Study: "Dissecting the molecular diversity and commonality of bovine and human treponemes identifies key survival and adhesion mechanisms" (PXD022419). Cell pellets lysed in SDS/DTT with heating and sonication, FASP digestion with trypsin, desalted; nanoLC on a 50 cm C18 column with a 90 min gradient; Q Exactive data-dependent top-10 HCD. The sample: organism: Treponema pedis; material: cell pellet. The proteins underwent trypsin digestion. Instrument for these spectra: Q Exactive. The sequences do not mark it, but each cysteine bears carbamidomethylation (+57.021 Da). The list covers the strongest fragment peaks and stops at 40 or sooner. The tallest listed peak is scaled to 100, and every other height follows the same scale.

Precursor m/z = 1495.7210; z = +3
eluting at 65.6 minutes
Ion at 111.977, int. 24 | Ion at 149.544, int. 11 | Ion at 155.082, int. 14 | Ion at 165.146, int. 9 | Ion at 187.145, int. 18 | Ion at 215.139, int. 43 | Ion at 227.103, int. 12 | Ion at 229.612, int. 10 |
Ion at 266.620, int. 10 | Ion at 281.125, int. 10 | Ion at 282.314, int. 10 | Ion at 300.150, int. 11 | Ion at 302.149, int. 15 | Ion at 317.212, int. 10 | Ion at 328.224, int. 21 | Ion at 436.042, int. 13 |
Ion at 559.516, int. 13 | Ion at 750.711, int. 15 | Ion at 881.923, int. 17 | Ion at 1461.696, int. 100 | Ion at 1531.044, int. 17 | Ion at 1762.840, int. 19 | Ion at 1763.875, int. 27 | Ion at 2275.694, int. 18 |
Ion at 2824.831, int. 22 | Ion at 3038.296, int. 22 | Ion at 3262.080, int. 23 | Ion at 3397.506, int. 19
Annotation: 1461.70 is y14, 1762.84 is y17, 881.92 is y17^2, 215.14 is b2, 328.22 is b3, 187.15 is a2
Call: TIILEEKPNQGGQCYITEEIENYPGFPESSGPALTEAFQK, probability 60%